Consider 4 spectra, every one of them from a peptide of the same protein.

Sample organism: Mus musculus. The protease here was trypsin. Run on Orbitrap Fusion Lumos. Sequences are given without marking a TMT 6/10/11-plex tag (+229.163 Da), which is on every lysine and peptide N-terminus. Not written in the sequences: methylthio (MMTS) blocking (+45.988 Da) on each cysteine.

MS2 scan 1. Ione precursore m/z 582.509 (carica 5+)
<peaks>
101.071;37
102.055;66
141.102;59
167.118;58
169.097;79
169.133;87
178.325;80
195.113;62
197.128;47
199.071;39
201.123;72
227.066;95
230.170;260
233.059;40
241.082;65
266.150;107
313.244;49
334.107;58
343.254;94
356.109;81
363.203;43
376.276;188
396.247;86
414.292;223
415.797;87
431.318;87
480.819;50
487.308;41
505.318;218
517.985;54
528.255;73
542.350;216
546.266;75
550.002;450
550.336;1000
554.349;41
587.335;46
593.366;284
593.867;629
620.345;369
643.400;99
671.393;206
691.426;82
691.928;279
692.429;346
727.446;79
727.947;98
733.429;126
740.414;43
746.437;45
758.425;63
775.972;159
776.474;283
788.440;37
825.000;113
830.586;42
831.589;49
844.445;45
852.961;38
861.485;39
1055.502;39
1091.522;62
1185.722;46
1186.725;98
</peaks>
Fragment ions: y1 (376.28), y2 (505.32), y3 (620.35), y4 (733.43), y5 (861.49), y9²⁺ (788.44), y10²⁺ (852.96), b1 (343.25), b2 (414.29), b3 (542.35), b4 (671.39), b5 (758.43), y2-H2O (487.31), b5-H2O (740.41), a4 (643.40), internal-NDK (587.34), imm(Q) (101.07), imm(E) (102.06), intact tag (230.17)
Sequence: LAQESTMDVENDKQQLDEK (very strong)

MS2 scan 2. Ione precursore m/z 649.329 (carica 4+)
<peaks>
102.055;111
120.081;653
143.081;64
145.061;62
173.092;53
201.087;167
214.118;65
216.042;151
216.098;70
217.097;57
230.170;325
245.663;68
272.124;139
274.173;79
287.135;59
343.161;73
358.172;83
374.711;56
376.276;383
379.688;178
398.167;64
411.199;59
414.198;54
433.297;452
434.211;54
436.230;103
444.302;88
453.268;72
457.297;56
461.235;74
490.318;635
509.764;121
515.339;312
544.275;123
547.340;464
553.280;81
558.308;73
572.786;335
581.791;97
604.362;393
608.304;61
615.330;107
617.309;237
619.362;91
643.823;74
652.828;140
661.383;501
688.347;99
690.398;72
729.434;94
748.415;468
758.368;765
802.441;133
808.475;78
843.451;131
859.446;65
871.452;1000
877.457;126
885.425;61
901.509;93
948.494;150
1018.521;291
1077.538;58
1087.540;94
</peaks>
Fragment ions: y1 (376.28), y2 (433.30), y3 (490.32), y3²⁺ (245.66), y4 (547.34), y4²⁺ (274.17), y5 (604.36), y6 (661.38), y7 (748.42), y7²⁺ (374.71), y8 (877.46), y9 (948.49), y10 (1077.54), b2 (444.30), b3 (515.34), b4 (758.37), b5 (871.45), b6 (1018.52), y8-H2O (859.45), b7-H2O (1087.54), internal-AA (143.08), internal-SG (145.06), internal-AE-CO (173.09), internal-AE (201.09), internal-AAA (214.12), internal-SGA (216.10), internal-AAE (272.12), internal-SGAA (287.14), internal-AAAE (343.16), imm(E) (102.06), imm(F) (120.08), imm(Y(ph)) (216.04), intact tag (230.17)
Sequence: TLAY(ph)LFSGAAAAAEAESGGGGGK (very strong)

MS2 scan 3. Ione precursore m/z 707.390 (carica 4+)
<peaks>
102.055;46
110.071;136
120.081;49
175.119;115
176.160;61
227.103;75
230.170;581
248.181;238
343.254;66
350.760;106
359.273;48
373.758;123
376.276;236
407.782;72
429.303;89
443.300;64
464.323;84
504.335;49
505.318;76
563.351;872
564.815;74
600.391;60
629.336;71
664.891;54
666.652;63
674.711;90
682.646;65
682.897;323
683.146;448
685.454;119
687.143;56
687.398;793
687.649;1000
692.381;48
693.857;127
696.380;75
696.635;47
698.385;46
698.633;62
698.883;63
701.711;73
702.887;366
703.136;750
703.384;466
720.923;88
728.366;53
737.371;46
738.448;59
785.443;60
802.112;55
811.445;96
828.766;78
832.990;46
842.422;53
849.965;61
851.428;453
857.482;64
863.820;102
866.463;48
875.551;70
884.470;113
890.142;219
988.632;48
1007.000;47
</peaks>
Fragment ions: y1 (175.12), y4²⁺ (373.76), y5 (875.55), y6 (988.63), y7²⁺ (563.35), y10²⁺ (720.92), y11²⁺ (785.44), y12²⁺ (849.97), y14²⁺ (1007.00), y16³⁺ (828.77), b1 (343.25), b2²⁺ (350.76), b3²⁺ (407.78), b4²⁺ (443.30), b5²⁺ (564.82), b6²⁺ (629.34), b7²⁺ (693.86), b8²⁺ (737.37), b10²⁺ (851.43), b8-H2O²⁺ (728.37), b10-H2O²⁺ (842.42), precursor-H3PO4⁴⁺ (682.90), precursor-H2O⁴⁺ (702.89), precursor-NH3⁴⁺ (703.14), imm(E) (102.06), imm(H) (110.07), intact tag (230.17), precursor-H3PO4⁴⁺ isotope (683.15), precursor-NH3⁴⁺ isotope (703.38)
Sequence: IKNAY(ph)EESLDHLETLKR (very strong)

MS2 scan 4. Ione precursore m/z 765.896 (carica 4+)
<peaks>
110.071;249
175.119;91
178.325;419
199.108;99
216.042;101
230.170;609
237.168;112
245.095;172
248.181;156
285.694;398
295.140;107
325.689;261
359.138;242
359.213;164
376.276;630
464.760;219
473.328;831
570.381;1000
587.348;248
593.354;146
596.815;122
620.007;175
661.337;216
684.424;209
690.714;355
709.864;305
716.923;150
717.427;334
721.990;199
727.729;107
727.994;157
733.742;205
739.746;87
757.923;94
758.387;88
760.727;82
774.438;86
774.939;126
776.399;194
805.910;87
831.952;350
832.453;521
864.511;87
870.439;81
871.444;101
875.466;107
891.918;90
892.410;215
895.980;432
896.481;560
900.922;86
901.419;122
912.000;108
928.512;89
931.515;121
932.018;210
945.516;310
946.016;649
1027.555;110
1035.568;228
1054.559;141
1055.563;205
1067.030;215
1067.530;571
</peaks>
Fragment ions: y1 (376.28), y2 (473.33), y2²⁺ (237.17), y3 (570.38), y3²⁺ (285.69), y4 (684.42), y6 (928.51), y6²⁺ (464.76), b6 (776.40), b7 (875.47), b10²⁺ (716.92), b11²⁺ (774.44), b12²⁺ (831.95), b13²⁺ (895.98), b14²⁺ (945.52), b15²⁺ (1067.03), y6-CH4SO (864.51), b6-H2O (758.39), internal-PM(ox)N (359.14), imm(Y(ph)) (216.04), intact tag (230.17), b11²⁺ isotope (774.94), b12²⁺ isotope (832.45), b13²⁺ isotope (896.48), b14²⁺ isotope (946.02)
Sequence: TEGGTTVTVKDDQVY(ph)PM(ox)NPPK (very strong)

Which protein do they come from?
Myosin-1 (Myh1, Q5SX40).